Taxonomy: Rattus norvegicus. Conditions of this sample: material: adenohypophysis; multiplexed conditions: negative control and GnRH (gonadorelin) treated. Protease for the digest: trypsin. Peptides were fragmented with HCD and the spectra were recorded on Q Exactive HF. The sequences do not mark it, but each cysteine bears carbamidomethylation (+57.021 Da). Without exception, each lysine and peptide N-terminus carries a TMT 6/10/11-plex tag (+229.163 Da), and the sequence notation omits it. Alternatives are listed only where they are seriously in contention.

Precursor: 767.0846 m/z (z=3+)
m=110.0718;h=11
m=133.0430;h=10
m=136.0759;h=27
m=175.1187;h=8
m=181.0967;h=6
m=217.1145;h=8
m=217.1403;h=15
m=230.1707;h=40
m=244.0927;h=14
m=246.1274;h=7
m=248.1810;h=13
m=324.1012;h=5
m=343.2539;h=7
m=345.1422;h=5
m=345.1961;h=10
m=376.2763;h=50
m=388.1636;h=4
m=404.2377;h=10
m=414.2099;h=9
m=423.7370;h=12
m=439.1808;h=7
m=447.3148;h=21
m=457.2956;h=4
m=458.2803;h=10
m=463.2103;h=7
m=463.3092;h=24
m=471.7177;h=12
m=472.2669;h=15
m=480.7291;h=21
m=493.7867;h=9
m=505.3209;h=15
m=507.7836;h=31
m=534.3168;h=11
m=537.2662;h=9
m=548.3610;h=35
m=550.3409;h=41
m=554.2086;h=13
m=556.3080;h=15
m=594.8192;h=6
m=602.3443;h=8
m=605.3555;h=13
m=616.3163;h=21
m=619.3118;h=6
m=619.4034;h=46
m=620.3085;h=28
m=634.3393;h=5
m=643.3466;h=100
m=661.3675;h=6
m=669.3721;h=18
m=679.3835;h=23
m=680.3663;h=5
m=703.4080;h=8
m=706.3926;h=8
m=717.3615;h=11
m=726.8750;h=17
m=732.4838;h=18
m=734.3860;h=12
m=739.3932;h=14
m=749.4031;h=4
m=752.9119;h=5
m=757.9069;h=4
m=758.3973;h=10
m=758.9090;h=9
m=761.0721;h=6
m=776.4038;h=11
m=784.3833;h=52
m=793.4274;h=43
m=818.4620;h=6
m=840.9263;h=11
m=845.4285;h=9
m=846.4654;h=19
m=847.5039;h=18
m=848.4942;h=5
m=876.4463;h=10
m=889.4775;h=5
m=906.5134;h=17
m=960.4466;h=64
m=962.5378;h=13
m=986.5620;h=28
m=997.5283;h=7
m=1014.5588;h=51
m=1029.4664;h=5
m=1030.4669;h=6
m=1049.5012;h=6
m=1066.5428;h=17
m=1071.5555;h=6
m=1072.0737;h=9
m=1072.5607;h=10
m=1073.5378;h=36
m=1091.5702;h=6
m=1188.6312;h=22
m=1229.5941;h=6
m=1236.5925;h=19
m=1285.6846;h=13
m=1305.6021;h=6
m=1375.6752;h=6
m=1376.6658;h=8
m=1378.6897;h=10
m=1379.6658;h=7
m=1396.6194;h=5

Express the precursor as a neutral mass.
By the relation M = (m/z − 1.00728) × 3, M is 2298.232 Da.

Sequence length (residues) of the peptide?
It has 17 residues.

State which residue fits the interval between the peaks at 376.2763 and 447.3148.
The gap is 71.0385, which matches alanine (A), residue mass 71.0371.

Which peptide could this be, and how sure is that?
RSEPFPAPPEDDIATAK [confident, 99%]

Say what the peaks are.
643.3466 (y10++), 784.3833 (b12++), 1014.5588 (b7), 376.2763 (y1), 619.4034 (y4), 230.1707 (cleaved tag), 548.3610 (y3), 507.7836 (b7++), 986.5620 (a7), 1188.6312 (y9), 447.3148 (y2), 846.4654 (b5), 847.5039 (y6), 732.4838 (y5), 726.8750 (b11++), 472.2669 (b6++), 556.3080 (b8++), 962.5378 (y7), 1285.6846 (y10), 554.2086 (int. PPEDD), 423.7370 (b5++), 840.9263 (b13++), 876.4463 (b14++), 602.3443 (b3), 439.1808 (int. PPED), 997.5283 (b7-NH3), 761.0721 (prec-H2O+++), 1091.5702 (y8), 594.8192 (y9++), 634.3393 (y10-H2O++)
Apparently also in the isolation window: SSPDTQDLYCLNESSK (3+), giving 404.2377 (b2), 463.3092 (y2), 550.3409 (y3), 616.3163 (b4), 679.3835 (y4), 717.3615 (b5), 793.4274 (y5), 906.5134 (y6), 960.4466 (b7), 1066.5428 (y7), 1073.5378 (b8), 1236.5925 (b9), 1396.6194 (b10)